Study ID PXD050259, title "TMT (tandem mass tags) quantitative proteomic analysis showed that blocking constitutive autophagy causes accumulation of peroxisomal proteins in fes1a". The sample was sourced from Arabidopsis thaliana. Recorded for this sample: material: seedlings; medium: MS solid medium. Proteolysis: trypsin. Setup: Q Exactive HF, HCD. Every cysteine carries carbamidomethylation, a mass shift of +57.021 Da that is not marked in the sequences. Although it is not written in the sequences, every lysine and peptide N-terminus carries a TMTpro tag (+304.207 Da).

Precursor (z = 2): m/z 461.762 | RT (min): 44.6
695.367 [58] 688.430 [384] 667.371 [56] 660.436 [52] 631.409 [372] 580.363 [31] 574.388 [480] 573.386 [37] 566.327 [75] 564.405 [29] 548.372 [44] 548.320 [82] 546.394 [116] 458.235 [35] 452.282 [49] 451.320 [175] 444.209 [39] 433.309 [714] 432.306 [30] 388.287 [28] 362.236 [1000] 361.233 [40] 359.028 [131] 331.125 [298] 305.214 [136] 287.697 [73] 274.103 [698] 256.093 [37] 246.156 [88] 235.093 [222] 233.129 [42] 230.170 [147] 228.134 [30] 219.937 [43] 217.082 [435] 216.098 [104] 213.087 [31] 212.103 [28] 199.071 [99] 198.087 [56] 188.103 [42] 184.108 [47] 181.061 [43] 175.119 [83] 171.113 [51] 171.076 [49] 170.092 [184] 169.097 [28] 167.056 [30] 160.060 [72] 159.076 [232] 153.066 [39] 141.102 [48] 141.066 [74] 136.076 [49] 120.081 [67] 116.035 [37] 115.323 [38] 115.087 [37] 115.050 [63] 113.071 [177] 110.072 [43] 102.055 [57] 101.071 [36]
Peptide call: GVLGGTN(deam)
How sure: strong, 90%
Also possible: nothing close
Chemical formula: C33[13C]7H68N8[15N]2O14
Theoretical neutral mass: 921.5092 Da
Matched intensity: 68%
Backbone bonds with an ion: 4 of 6
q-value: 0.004
Precursor neutral mass: 921.509 Da
Fragment assignments: b1 (362.236) | a2 (433.309) | y3-H2O (274.103) | b3 (574.388) | y2-H2O (217.082) | b5 (688.430) | b4 (631.409) | y4-H2O (331.125) | int(GT) (159.076) | y2 (235.093) | tag ion (305.214) | a3 (546.394) | int(GGT) (216.098) | int(GT-H2O) (141.066) | int(GG) (115.050) | int(GGT-H2O) (198.087) | a5 (660.436) | int(LG) (171.113) | y5-H2O (444.209) | y1-H2O (116.035) | int(LGG) (228.134)